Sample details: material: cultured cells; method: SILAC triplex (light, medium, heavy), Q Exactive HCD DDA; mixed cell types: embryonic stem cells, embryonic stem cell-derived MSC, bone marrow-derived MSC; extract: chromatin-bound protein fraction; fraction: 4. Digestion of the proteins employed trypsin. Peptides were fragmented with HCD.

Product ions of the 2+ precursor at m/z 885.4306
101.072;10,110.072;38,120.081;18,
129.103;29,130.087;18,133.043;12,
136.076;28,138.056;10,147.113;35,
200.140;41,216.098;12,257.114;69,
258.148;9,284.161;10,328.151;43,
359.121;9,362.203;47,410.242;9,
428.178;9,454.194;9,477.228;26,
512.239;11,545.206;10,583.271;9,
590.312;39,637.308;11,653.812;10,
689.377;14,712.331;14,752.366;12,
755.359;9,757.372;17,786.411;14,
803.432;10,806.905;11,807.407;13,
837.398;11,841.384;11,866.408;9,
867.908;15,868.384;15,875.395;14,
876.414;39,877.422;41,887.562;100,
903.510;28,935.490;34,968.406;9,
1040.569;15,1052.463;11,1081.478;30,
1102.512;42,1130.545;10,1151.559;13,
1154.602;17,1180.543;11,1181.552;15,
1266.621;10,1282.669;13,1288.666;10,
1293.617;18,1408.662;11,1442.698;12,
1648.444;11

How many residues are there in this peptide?
It has 16 residues.

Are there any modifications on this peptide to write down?
Reportable modification: yes; acetylation on the N-terminus and carbamidomethylation on C4.

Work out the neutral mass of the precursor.
A neutral mass of 1768.847 Da follows from (m/z − 1.00728) × 2.

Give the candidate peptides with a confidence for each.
{"[+42.0106]-DVAC[+57.0215]GANHTLVLDSQK": "99%"}

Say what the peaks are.
Q immonium: 101.072
H immonium: 110.072
y1-H2O: 129.103
y1-NH3: 130.087
C(cam) immonium: 133.043
y1: 147.113
internal SQ: 216.098
b2: 257.114
y2-NH3: 258.148
b3: 328.151
y3: 362.203
y4: 477.228
b5: 545.206
y5: 590.312
y6: 689.377
y14 2+: 757.372
y15 2+: 806.905
y15 2+ isotope: 807.407
parent-H2O 2+: 876.414
y8: 903.510
b9: 968.406
y9: 1040.569
b10: 1081.478
y10: 1154.602
b11: 1180.543
b11 isotope: 1181.552
y12: 1282.669
b12: 1293.617
b13: 1408.662
y13: 1442.698

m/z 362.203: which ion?
It is y3 at m/z 362.203: the last 3 residues (SQK), charge 1+.